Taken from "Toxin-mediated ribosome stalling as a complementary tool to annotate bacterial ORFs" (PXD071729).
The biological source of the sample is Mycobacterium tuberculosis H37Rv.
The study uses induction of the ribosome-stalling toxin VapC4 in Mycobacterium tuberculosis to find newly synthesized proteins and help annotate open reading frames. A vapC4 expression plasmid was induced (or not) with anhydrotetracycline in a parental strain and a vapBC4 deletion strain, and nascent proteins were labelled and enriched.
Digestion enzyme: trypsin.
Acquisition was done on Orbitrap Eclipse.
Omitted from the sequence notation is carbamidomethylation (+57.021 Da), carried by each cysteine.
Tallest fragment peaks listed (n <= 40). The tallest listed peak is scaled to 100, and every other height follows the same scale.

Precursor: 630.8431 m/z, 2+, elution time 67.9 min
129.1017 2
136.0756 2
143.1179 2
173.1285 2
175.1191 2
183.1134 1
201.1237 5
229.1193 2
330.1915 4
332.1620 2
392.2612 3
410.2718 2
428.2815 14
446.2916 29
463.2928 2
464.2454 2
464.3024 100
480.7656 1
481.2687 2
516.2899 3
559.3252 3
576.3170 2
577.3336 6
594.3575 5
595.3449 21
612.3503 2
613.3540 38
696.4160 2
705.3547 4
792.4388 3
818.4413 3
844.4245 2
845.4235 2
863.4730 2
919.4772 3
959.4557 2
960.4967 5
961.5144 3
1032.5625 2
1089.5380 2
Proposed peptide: EVLTIEGSVSAR 90%
Calculated mass: 1259.6721 Da
Error: -0.4 ppm
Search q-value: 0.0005
Protein: Argininosuccinate lyase (argH, P9WPY7)
Protein positions: 428-439
Organism: Mycobacterium tuberculosis
Stretches of unproven order: E1-V2, G7-A11
Labelled peaks:
175.12,y1
201.12,a2
229.12,b2
576.32,y6
705.35,y7
818.44,y8
919.48,y9
1032.56,y10